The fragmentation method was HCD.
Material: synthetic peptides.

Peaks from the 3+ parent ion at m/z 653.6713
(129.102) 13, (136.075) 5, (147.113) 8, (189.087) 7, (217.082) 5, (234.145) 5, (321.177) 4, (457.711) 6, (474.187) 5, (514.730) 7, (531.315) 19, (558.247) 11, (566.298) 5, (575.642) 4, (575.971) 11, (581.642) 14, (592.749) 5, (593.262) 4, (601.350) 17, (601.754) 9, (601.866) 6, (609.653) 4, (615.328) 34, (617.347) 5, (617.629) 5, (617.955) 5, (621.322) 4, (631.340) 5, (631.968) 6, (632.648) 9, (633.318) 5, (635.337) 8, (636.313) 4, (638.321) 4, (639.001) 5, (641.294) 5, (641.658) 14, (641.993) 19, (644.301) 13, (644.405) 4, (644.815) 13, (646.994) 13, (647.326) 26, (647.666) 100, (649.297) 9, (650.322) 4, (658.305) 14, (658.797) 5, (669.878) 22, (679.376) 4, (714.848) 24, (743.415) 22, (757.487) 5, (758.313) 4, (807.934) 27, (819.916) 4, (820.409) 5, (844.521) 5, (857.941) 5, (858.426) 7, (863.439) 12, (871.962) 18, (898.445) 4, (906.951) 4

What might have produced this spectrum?
DTQEFHRNSSLLPLSSK (secure)

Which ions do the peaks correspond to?
647.666,prec-H2O+++
615.328,y16+++
807.934,y14++
714.848,b12++
669.878,y12++
743.415,y13++
531.315,y5
871.962,y15++
601.350,y11++
581.642,y15+++
658.305,b11++
129.102,y1-H2O
863.439,b15++
558.247,b9++
649.297,b11-H2O++
147.113,y1
514.730,b8++
189.087,a2
457.711,b7++
474.187,b4
757.487,y7
217.082,b2
234.145,y2
844.521,y8
321.177,y3
906.951,b16++
898.445,b16-NH3++
758.313,b6
644.405,y6
819.916,b14++